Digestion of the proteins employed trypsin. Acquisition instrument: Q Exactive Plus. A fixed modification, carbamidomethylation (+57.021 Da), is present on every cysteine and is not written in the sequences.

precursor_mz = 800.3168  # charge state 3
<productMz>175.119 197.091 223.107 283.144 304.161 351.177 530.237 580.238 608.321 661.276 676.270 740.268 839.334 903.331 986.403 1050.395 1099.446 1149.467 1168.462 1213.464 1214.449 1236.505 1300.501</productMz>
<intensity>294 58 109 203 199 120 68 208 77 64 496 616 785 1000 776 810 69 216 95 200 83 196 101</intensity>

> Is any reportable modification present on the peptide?
Yes, this peptide carries oxidation on M15.

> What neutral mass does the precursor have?
It is 2397.929 Da, since (m/z − 1.00728) × 3 gives that value.

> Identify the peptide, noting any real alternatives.
VNHKEEDSCSYFYCM(+15.99)EER
Confidence: 99%

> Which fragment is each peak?
175.119 y1; 197.091 b2-17; 304.161 y2; 351.177 b3; 580.238 y4; 608.321 b5; 676.270 y5-64; 740.268 y5; 839.334 y6-64; 903.331 y6; 986.403 y7-64; 1050.395 y7; 1099.446 b9; 1149.467 y8-64; 1168.462 b10-18; 1213.464 y8; 1236.505 y9-64; 1300.501 y9

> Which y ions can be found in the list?
y1, y2, y4, y5, y6, y7, y8 and y9.

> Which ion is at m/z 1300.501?
Assignment for m/z 1300.501: y9, i.e. the last 9 residues (SYFYCMEER), charge 1+.